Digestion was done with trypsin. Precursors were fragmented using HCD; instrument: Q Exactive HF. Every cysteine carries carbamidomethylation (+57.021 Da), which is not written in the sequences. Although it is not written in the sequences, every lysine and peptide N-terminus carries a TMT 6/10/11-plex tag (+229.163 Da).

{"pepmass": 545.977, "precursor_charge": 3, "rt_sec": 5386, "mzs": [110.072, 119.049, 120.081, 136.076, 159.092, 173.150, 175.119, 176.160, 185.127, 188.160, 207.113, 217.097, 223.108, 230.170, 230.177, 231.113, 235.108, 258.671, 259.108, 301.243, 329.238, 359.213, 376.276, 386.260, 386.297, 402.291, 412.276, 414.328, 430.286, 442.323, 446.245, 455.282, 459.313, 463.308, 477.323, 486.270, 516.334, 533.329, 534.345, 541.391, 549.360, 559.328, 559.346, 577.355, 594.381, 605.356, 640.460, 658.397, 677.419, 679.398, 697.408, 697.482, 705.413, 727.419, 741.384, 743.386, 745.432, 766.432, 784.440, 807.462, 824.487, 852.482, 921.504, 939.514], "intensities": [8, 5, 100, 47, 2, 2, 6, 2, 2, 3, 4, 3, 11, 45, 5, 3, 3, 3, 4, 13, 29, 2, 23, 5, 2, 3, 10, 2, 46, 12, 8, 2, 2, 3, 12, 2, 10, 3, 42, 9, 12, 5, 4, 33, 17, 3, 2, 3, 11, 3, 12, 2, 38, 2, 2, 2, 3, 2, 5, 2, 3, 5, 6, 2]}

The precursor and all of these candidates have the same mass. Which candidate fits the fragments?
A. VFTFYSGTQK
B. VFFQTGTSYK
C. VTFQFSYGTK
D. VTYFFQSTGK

C. The b and y ion matches total 3 for A, 5 for B, 11 for C and 4 for D.

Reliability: 99%
Peak annotations: 120.081 immonium F; 136.076 immonium Y; 207.113 int FS-CO; 217.097 int FS-H2O; 230.170 whole tag; 235.108 int FS; 258.671 y3-H2O(2+); 301.243 a1; 329.238 b1; 376.276 y1; 402.291 a2; 412.276 b2-H2O; 430.286 b2; 459.313 y2-H2O; 477.323 y2; 516.334 y3-H2O; 534.345 y3; 549.360 a3; 559.346 b3-H2O; 577.355 b3; 677.419 a4; 679.398 y4-H2O; 697.408 y4; 705.413 b4; 766.432 y5-H2O; 784.440 y5; 824.487 a5; 852.482 b5; 921.504 b6-H2O; 939.514 b6
Likely interfering peptide: ESLVSFAMQHVR (3+, m/z 544.96): 175.119 y1; 446.245 b2; 559.328 b3; 658.397 b4; 741.384 y6; 745.432 b5